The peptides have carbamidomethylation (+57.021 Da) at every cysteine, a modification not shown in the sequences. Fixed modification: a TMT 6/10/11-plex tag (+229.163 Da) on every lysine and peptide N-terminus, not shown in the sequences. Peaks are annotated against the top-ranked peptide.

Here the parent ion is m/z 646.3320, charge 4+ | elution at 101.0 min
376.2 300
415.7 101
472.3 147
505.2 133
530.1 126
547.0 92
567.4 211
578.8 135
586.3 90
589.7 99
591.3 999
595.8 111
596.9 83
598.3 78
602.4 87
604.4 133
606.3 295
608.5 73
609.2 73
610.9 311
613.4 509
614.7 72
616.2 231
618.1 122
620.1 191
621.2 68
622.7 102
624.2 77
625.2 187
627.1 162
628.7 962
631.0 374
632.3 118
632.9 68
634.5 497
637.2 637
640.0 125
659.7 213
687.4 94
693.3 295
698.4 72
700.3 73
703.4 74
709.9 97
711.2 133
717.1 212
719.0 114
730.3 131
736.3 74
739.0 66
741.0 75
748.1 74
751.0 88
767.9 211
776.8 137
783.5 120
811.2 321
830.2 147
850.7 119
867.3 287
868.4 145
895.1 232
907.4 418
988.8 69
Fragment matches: 376.2 [y1] | 505.2 [y2] | 606.3 [y3] | 776.8 [y10^2] | 586.3 [b4] | 717.1 [b5] | 830.2 [b6] | 595.8 [b9^2] | 850.7 [b13^2] | 907.4 [b14^2] | 988.8 [b15^2]
Proposed sequence: SGDPMILSCLMEHLYTEK
Confidence: secure, 99%
PTMs: only the fixed ones | Chemical formula: C107[13C]8H186N24[15N]2O34S3 | Mass error: -0.3 ppm | Intensity explained: 17% | Cleavages seen: 10 of 17 | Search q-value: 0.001 | Source protein: Golgi apparatus protein 1 (Glg1, Q61543) | Observed mass: 2581.299 Da

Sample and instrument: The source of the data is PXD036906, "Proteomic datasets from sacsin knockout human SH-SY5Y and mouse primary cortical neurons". The sample comes from Mus musculus. Digestion was done with trypsin. Fragmentation method: CID. The fragment scans are low resolution (about ±0.5 m/z).